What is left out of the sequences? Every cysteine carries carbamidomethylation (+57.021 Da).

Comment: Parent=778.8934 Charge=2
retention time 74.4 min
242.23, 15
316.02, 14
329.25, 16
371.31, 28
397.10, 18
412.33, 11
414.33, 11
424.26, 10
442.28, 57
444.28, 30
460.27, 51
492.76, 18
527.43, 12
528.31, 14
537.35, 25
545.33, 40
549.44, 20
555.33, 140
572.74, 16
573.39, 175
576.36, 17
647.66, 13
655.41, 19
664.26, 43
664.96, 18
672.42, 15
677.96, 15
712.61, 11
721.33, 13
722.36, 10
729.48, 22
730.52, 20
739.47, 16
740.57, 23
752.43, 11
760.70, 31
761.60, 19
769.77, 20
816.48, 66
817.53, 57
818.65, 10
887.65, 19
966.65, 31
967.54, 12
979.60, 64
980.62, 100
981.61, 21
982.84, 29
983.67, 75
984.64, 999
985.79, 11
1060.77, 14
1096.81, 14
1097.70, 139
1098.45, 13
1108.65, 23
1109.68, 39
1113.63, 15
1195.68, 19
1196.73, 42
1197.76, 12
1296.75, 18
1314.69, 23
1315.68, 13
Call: SDSGLLPTNVEGTTR[Label:13C(6)15N(4)]
Certainty: 99%
Modified residues: a heavy SILAC label on R15
Elemental formula: C57[13C]6H107N15[15N]4O26
Theoretical neutral mass: 1555.7717 Da
Precursor error: +0.3 ppm
Explained intensity: 56%
Bond coverage: 2 of 14
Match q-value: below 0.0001
Protein: Sucrose-6-phosphate hydrolase (scrB, A0A0H3K9M9)
Precursor neutral mass: 1555.772 Da
Order not shown by the fragments: S1-L5, P7-R15
Fragment matches:
b5-H2O 442.28
b5 460.27
a6 545.33
y10 2+ 549.44
b6-H2O or y5-H2O 555.33
y5 or b6 573.39
y9 984.64
y9 isotope 985.79
y10 1097.70

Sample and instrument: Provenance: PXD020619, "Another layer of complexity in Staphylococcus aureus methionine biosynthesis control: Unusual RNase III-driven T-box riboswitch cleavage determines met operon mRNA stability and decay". Origin (species): Staphylococcus aureus subsp. aureus str. Newman. Digest: trypsin. Note that fragmentation was by CID. MS2 resolution: low (0.5 m/z tolerance).